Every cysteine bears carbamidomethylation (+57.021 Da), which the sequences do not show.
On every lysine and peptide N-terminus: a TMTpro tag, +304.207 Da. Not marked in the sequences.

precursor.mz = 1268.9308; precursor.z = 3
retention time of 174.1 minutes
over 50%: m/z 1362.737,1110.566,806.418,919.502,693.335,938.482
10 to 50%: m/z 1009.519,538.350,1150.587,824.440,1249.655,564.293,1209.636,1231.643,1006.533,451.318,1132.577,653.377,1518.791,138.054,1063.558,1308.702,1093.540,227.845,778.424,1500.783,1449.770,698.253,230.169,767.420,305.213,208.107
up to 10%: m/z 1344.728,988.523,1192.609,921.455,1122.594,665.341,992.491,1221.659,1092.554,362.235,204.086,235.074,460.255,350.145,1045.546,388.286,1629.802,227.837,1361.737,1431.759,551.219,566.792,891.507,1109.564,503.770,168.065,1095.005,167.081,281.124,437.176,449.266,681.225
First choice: GSDELLSGSVLSS(ph)PNSNM(ox)SSM(ox)VVTANGNDSK
Confidence: 80%
Could also be: GSDELLSGSVLSSPNS(ph)NM(ox)SSM(ox)VVTANGNDSK, 10%
The peaks do not settle the modification site.
From protein: Polypyrimidine tract-binding protein 2 (PTBP2, Q9UKA9) | Measured neutral mass: 3803.771 Da
Fragment matches (first sequence): 235.074 [int. M(ox)S], 305.213 [intact tag], 362.235 [b1], 449.266 [b2], 451.318 [y1], 538.350 [y2], 564.293 [b3], 653.377 [y3], 665.341 [a4], 693.335 [b4], 767.420 [y4], 778.424 [a5], 806.418 [b5], 824.440 [y5], 891.507 [a6], 919.502 [b6], 921.455 [y6-NH3], 938.482 [y6], 988.523 [b7-H2O], 992.491 [y7-NH3], 1006.533 [b7], 1009.519 [y7], 1045.546 [b8-H2O], 1063.558 [b8], 1092.554 [y8-H2O], 1093.540 [y8-NH3], 1095.005 [y18^2+], 1110.566 [y8], 1122.594 [a9], 1132.577 [b9-H2O], 1150.587 [b9], 1192.609 [y9-NH3], 1209.636 [y9], 1221.659 [a10], 1231.643 [b10-H2O], 1249.655 [b10], 1308.702 [y10], 1344.728 [b11-H2O], 1362.737 [b11], 1431.759 [b12-H2O], 1449.770 [b12], 1518.791 [b13-H3PO4], 1629.802 [y13]

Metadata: The sample originates from Homo sapiens. The study identifies TBK1 phosphorylation targets linked to ALS/FTD by comparing isogenic induced pluripotent stem cell lines with different TBK1 genotypes, both as proliferating stem cells and as induced excitatory neurons. Samples were multiplexed with TMTpro 18-plex labels and analysed by phosphoproteomics normalised to protein abundance. The sample: method: TMTpro 18-plex, Orbitrap HCD MS2. The proteins were cleaved with trypsin. For these spectra the fragmentation method was HCD.